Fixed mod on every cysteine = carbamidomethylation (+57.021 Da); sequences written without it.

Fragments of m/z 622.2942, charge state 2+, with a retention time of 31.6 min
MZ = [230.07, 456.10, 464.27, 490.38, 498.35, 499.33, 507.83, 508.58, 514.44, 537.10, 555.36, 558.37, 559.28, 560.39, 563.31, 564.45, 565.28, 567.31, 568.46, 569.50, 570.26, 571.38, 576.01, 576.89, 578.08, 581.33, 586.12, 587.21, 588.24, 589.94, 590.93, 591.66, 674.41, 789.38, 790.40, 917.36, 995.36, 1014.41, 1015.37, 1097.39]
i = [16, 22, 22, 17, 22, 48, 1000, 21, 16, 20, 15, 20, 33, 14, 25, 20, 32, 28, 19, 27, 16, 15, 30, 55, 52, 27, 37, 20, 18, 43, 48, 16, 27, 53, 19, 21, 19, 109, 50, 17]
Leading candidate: NDPQDDAEVIK [near certain]
Modifications: none; Chemical formula: C51H82N14O22; Error: +0.8 ppm; Intensity explained: 65%; Backbone bonds with an ion: 7 of 10; Measured neutral mass: 1242.574 Da; Order taken from the database: A7-I10
Annotation:
y5: 559.28
y6: 674.41
y7: 789.38
y8: 917.36
y9: 1014.41
y9^2: 507.83
y10^2: 565.28
b2: 230.07
b10: 1097.39
y5 isotope: 560.39
y7 isotope: 790.40
y9 isotope: 1015.37

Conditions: The sample was sourced from Drosophila melanogaster. Sample conditions: material: whole larvae; genotype: act-Gal4, Gal80ts > UAS-Ihog-RFP; treatment: RFP-Trap pull-down of Ihog-RFP; time: 18 h transgene expression; extract: RFP-Trap immunoprecipitate. The peptides come from proteins digested with trypsin. Acquisition details: instrument LTQ Orbitrap Velos, fragmentation CID. MS2 resolution: low (0.5 m/z tolerance).